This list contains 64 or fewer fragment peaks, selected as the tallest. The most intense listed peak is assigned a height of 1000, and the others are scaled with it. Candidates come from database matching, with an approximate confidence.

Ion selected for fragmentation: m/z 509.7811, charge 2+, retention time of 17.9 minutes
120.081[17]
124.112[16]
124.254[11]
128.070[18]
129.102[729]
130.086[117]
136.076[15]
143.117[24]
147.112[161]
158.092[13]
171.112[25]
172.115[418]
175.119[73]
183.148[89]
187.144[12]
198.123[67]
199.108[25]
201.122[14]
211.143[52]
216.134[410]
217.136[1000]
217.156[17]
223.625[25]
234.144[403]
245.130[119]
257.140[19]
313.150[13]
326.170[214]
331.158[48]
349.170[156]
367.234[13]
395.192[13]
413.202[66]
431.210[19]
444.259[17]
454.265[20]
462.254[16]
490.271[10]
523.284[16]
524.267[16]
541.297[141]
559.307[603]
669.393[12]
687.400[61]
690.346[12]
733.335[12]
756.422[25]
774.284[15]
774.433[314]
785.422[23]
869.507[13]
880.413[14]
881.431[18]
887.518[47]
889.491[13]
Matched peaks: y1 at 147.112, y2 at 234.144, y3 at 349.170, y4 at 462.254, y5 at 559.307, y6 at 687.400, y7 at 774.433, y8 at 887.518, y8(2+) at 444.259, b2 at 245.130, b7 at 785.422, y1-18 at 129.102, y1-17 at 130.086, y2-18 at 216.134, y3-18 at 331.158, y5-18 at 541.297, y6-18 at 669.393, y7-18 at 756.422, y8-18 at 869.507, a2 at 217.136, internal-PI-28 at 183.148, internal-IS at 201.122, internal-PI at 211.143, internal-PID at 326.170, internal-PIDS at 413.202, internal-KPID at 454.265
Possible sequences:
- MISKPIDSK, 0.99
Mods: none
Chemical formula: C44H79N11O14S
Calculated monoisotopic mass: 1017.5529 Da
Precursor mass error: -5.1 ppm
Share of listed intensity explained: 83%
Bond coverage: 8 of 8
Source protein: Structural maintenance of chromosomes flexible hinge domain-containing protein 1 (Smchd1, Q6P5D8)
Residues: 252-260
Protein's organism: Mus musculus
Observed mass: 1017.548 Da

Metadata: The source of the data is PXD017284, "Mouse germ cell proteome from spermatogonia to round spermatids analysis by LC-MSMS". Organism: Mus musculus. Sample details: material: male germ cells; fraction: fraction 3. Peptides were produced with trypsin as the protease. Tandem mass spectra were obtained on Q Exactive HF by means of HCD fragmentation.